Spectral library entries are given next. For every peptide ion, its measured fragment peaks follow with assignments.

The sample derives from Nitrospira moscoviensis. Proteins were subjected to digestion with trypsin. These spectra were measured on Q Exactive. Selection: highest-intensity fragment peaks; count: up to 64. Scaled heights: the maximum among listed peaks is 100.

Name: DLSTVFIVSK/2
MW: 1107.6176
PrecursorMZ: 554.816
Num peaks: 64
84.04 4
84.08 13 immonium K-17
86.10 86 immonium L/I
88.04 5 a1
104.05 25
110.07 11
120.08 44 immonium F
127.09 46
129.10 21 y1-18
130.06 5
130.09 9 y1-17
136.08 5
147.11 16 y1
157.13 8
159.09 3
171.11 4
173.13 5
175.09 32
175.12 9
183.11 8
183.15 19
185.13 3
187.09 4
201.12 100 a2
203.09 13
203.12 45
204.13 13
211.14 7
229.12 20 b2
233.09 5
233.16 4 FI-28 internal
234.14 13 y2
247.14 5 VF internal
251.12 25
260.20 4
261.09 7
261.16 5 FI internal
270.14 6
288.15 4 a3
298.14 4 b3-18
319.16 6
326.17 10
331.23 5
333.21 10 y3
348.19 4 TVF internal
360.23 4 VFI internal
375.23 5
385.24 5
415.70 6
435.22 6 STVF internal
446.30 4 y4
505.24 9
593.36 9 y5
620.27 9
627.27 7
644.43 5
692.43 4 y6
733.35 7
752.35 4
773.46 4
830.40 12
880.51 5 y8
904.49 5
905.51 4
Match confidence: 99%

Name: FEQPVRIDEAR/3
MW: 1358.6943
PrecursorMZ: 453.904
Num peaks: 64
101.07 12 immonium Q
102.05 9 immonium E
110.07 3
112.09 5 immonium R-17
115.09 3
116.07 3
120.08 100 immonium F
129.07 4
129.10 10
130.09 3
136.08 51
147.11 5
158.09 6 y1-17
159.08 4
159.11 4
169.13 4
173.09 3
173.13 6
175.12 31 y1
185.16 3
186.09 6
187.14 3
199.18 11
207.11 56
227.17 5
235.11 38
240.10 5
246.15 30 y2
249.12 30 a2
249.16 5
259.14 5
272.17 5
276.17 4
277.12 9 b2
330.18 5
347.20 11
348.19 8
355.86 8
375.20 11 y3
380.21 3 y6^2
446.27 38
469.76 4 y8-17^2
478.27 29 y8^2
490.22 4 y4
524.78 5
533.29 12 y9-18^2
533.79 17 y9-17^2
542.30 20 y9^2
559.35 51
578.32 3
581.34 5 PVRID internal
589.30 3
597.82 6 y10-18^2
603.30 3
606.82 16 y10^2
672.44 34
692.37 3
708.36 5
709.39 5
710.38 6 PVRIDE internal
738.38 3
820.42 3
821.41 3
838.44 5
Match confidence: 99%